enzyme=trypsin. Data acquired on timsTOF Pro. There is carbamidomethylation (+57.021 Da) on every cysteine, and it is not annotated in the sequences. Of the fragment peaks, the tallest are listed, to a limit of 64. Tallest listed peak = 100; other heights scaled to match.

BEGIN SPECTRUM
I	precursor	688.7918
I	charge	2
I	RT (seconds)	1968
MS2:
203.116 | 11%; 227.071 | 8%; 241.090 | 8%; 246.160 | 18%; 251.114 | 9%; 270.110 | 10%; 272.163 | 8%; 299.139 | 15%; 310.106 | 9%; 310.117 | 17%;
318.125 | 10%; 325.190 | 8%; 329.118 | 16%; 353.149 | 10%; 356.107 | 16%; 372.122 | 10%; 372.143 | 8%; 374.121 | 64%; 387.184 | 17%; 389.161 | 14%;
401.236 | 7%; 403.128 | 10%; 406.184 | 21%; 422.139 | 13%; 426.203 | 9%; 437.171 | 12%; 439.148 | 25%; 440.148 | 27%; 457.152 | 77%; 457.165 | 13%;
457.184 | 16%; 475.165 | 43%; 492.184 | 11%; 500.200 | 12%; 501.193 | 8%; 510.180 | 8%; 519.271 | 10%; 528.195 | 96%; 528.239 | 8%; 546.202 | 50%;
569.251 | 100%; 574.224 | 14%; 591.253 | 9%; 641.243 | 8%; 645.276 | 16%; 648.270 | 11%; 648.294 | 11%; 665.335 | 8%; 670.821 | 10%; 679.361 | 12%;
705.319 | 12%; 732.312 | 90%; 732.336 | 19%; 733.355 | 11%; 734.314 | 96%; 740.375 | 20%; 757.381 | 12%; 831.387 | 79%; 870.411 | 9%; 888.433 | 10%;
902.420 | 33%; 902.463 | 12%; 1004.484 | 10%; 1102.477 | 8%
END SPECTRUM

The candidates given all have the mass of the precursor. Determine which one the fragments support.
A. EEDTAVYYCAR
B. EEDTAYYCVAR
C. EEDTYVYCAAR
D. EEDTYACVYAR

Choose A, EEDTAVYYCAR.

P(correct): 99%
Assignments: 246.160: y2 | 272.163: internal TAV | 356.107: b3-H2O | 374.121: b3 | 389.161: y3-NH3 | 406.184: y3 | 426.203: internal VYY | 457.152: b4-H2O | 475.165: b4 | 528.195: b5-H2O | 546.202: b5 | 569.251: y4 | 645.276: b6 | 732.312: y5 | 831.387: y6 | 902.420: y7